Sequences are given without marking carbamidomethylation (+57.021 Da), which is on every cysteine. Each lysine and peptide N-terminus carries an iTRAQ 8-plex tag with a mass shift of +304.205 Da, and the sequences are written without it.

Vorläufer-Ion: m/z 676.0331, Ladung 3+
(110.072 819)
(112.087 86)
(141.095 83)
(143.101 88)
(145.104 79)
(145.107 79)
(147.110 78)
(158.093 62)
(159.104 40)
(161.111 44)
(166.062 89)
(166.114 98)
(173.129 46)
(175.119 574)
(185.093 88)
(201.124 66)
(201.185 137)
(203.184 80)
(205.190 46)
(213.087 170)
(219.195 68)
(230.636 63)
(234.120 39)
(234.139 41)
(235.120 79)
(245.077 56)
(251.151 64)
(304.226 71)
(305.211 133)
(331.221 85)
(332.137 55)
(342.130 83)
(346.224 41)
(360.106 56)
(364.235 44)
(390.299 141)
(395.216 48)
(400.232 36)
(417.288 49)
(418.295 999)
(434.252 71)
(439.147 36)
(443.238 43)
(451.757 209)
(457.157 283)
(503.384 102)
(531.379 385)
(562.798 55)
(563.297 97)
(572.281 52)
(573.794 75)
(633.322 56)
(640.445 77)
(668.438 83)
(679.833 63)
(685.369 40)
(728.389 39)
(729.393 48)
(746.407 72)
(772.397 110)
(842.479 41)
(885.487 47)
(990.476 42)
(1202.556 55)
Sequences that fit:
  LIHPDEDISLEERR - 99%
Formula: C80[13C]7H144N25[15N]O29; Mass error: -1.1 ppm; Share of listed intensity explained: 75%; Bond coverage: 9 of 13; Protein: RCG33491, isoform CRA_a (Zfp207, A6HHB3); Precursor neutral mass: 2025.077 Da
Peak annotations:
110.072	Imm-H
112.087	Imm-R-NH3
158.093	y1-NH3
166.114	y2²⁺
173.129	internal IS-CO
175.119	y1
185.093	internal PD-CO
201.124	internal IS
213.087	internal PD
230.636	y3²⁺
235.120	internal HP
245.077	internal DE
251.151	internal IH
305.211	intact tag
331.221	y2
342.130	internal PDE
360.106	internal DED
390.299	a1
395.216	y6²⁺
418.295	b1
443.238	y3-NH3
451.757	y7²⁺
457.157	internal PDED
503.384	a2
531.379	b2
562.798	b7²⁺
572.281	y4-NH3
573.794	y9²⁺
640.445	a3
668.438	b3
679.833	y11²⁺
685.369	y5-NH3
772.397	y6-NH3
885.487	y7-NH3

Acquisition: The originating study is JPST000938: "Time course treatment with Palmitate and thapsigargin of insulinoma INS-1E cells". Material from Rattus rattus was analysed. The sample: material: INS-1E insulinoma cells; strain: INS-1E. Proteolysis: trypsin. MS2 spectra: HCD, acquired on LTQ Orbitrap Velos.